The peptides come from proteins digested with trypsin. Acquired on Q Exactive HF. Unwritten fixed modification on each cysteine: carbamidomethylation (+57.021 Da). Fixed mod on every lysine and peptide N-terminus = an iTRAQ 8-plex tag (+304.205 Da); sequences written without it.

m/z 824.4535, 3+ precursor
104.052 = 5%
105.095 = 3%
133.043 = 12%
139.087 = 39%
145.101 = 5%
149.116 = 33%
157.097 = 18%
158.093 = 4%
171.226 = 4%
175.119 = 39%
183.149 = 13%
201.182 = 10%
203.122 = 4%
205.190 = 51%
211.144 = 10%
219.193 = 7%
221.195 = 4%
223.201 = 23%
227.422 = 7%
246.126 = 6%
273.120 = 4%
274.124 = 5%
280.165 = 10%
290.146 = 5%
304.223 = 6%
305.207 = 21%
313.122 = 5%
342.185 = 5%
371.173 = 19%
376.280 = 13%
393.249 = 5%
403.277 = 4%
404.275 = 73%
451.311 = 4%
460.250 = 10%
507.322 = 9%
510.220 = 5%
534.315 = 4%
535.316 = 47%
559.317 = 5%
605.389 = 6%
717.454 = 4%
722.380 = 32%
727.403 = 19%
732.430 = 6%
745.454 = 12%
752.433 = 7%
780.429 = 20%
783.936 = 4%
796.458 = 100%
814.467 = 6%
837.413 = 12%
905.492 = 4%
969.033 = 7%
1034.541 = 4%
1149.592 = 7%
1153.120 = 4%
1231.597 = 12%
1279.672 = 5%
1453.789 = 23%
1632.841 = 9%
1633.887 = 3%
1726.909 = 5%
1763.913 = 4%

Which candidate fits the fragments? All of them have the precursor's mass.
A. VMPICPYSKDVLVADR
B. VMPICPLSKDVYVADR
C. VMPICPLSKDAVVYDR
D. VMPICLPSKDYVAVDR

Option D: VMPICLPSKDYVAVDR.

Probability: 0.99
Ion assignments:
mz,ion
175.119,y1 +R
290.146,y2 +D
460.250,y4 +AV
559.317,y5 +V
280.165,y5²⁺
722.380,y6 +Y
837.413,y7 +D
1453.789,y10 +PSK
727.403,y10²⁺
783.936,y11²⁺ +L
1726.909,y12 +C
969.033,y14²⁺ +PI
1034.541,y15²⁺ +M
404.275,b1 +V
535.316,b2 +M
745.454,b4 +PI
905.492,b5 +C
158.093,y1-NH3
273.120,y2-NH3
376.280,a1
507.322,a2
342.185,int(MPI)
371.173,int(PIC)
104.052,immonium M
133.043,immonium C(cam)